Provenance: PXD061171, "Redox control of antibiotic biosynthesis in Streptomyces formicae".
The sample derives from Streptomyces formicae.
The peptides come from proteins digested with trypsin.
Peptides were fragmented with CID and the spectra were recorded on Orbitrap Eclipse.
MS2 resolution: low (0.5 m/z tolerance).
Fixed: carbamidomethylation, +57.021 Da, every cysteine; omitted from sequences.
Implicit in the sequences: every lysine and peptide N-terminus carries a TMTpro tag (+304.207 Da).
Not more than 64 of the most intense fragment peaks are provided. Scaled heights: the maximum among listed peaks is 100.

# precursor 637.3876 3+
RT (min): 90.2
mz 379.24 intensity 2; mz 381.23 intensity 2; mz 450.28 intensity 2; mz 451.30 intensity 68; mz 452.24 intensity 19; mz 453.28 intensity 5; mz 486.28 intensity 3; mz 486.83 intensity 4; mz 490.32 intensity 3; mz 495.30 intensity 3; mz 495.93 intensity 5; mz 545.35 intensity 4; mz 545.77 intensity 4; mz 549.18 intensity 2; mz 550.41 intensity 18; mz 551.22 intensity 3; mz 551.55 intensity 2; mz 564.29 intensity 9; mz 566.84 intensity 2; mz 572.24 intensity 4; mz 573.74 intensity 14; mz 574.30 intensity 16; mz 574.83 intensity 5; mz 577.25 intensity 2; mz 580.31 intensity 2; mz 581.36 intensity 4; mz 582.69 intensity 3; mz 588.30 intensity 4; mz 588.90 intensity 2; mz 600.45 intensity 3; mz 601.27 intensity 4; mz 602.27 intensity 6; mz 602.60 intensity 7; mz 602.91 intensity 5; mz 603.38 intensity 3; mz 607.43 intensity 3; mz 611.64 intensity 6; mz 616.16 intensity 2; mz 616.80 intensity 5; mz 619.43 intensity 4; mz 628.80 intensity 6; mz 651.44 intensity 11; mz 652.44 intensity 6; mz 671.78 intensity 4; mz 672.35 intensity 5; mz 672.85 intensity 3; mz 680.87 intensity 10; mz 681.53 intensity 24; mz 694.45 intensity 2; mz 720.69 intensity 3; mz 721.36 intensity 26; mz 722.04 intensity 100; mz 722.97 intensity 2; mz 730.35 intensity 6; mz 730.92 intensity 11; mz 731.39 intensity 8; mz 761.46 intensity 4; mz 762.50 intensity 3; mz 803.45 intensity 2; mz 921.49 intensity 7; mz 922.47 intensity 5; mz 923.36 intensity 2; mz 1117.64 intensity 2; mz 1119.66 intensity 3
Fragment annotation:
451.30,y1
550.41,y2
651.44,y3
495.30,y7^2
681.53,y10^2
761.46,b4
921.49,b5
574.30,b8^2
680.87,b10^2
730.92,b11^2
721.36,b11-H2O^2
452.24,y1 M+1
551.22,y2 M+1
Best candidate: IMIVCPAGLTVK
Match confidence: near certain
Molecular formula: C74[13C]14H154N16[15N]4O21S2; Monoisotopic mass: 1909.1390 Da; Mass error: +1.0 ppm; Matched intensity: 42%; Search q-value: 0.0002; Protein match: Helicase-like (KY5_6034, A0A291QHH6); Protein positions: 192-203; Stretches of unproven order: I1-M2, I3-V4, P6-G8